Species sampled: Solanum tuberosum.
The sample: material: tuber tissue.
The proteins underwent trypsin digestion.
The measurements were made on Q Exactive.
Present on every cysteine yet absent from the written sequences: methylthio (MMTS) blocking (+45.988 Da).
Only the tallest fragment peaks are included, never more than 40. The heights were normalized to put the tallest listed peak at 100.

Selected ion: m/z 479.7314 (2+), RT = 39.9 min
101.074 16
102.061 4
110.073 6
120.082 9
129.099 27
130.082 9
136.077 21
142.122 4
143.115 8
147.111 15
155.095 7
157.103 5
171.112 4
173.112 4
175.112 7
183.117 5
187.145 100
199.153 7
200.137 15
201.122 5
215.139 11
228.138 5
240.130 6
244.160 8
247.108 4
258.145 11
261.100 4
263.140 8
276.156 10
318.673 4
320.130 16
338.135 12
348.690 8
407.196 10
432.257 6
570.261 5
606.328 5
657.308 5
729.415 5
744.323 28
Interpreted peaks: 147.111 = y1 +K | 276.156 = y2 +E | 407.196 = y3 +M | 570.261 = y4 +Y | 744.323 = y6 +SS | 215.139 = b2 +TL | 258.145 = y2-18 | 187.145 = a2 | 201.122 = internal-LS | 338.135 = internal-SSY | 136.077 = Imm-Y
Putative IDs:
* TLSSYMEK, very strong, 99%
Formula: C41H67N9O15S
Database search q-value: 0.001
Measured neutral mass: 957.448 Da
Stretches of unproven order: T1-L2